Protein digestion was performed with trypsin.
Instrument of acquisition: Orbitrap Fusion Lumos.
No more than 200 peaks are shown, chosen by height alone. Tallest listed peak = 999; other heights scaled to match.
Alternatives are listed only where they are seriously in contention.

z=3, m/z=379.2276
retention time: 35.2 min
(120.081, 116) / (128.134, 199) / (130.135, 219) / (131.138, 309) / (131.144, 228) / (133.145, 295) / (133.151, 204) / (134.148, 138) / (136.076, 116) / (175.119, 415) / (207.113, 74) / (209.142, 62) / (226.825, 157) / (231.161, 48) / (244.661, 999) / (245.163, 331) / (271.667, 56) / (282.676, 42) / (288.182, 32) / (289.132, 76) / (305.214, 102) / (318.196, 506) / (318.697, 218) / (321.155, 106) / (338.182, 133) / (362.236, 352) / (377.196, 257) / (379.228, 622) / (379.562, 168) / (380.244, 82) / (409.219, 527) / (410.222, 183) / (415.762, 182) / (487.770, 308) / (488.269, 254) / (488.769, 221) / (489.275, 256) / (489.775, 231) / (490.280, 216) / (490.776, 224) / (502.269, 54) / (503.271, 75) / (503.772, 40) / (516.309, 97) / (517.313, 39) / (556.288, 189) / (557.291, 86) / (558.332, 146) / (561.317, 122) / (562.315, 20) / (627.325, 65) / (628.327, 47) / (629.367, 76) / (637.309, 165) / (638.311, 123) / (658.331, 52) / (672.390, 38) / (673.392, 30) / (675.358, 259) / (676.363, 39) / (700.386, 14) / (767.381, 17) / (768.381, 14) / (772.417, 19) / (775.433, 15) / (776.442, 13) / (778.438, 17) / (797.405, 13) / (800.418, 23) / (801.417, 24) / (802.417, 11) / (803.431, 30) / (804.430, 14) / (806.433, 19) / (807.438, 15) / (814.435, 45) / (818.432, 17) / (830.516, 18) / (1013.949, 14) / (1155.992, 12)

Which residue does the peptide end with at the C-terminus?
Arginine, i.e. R.

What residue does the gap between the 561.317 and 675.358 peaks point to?
Peak-to-peak difference 114.041; matches asparagine (N), residue mass 114.043.

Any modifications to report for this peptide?
Yes. Modification entry: a TMTpro tag on the N-terminus.

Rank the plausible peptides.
{"(tmtpro)-RNALAMR": "firm, 98%"}

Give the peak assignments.
128.134 is reporter | 130.135 is reporter | 131.138 is reporter | 131.144 is reporter | 133.145 is reporter | 133.151 is reporter | 134.148 is reporter | 175.119 is y1 | 231.161 is b1^2 | 288.182 is b2^2 | 289.132 is y2-NH3 | 305.214 is whole tag | 338.182 is y6^2 | 377.196 is y3 | 379.228 is p^3 | 379.562 is p^3 isotope | 415.762 is b5^2 | 558.332 is b2-NH3 | 561.317 is y5 | 562.315 is y5 isotope | 629.367 is b3-NH3 | 658.331 is y6-NH3 | 675.358 is y6 | 676.363 is y6 isotope | 830.516 is b5